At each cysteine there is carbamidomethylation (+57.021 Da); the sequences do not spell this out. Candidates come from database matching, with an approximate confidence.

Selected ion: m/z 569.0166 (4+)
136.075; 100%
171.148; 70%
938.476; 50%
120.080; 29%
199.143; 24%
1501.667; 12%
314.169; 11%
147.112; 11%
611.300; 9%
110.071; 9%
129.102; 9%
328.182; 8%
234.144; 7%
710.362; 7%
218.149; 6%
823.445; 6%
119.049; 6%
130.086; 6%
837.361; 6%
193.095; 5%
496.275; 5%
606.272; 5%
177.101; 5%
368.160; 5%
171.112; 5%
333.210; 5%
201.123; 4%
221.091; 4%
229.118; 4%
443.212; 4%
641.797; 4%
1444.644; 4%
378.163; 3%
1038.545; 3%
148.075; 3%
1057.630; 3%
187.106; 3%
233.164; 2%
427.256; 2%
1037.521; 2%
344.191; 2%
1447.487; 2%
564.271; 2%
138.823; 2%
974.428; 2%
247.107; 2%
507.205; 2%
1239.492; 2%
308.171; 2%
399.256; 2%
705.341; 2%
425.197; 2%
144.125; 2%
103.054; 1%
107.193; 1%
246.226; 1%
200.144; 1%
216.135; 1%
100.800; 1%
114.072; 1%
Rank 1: YGFLGAYGYGLHHFNNDEAK - 90%
Modified residues: none; Theoretical neutral mass: 2272.0338 Da; Error: +1.5 ppm; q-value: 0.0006; Precursor neutral mass: 2272.037 Da
Labelled peaks:
- 110.071: imm. H
- 120.080: imm. F
- 129.102: y1-H2O
- 130.086: y1-NH3
- 136.075: imm. Y
- 147.112: y1
- 171.112: internal-LG
- 193.095: a2
- 201.123: y2-NH3
- 218.149: y2
- 221.091: b2
- 308.171: internal-GLH
- 368.160: b3
- 837.361: y7
- 974.428: y8
- 1444.644: y12
- 1501.667: y13

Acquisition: Proteins were proteolysed with trypsin. The measurements were made on Q Exactive. Peaks come from MaxQuant's processed lists, in which most multiply charged fragments are given as 1+.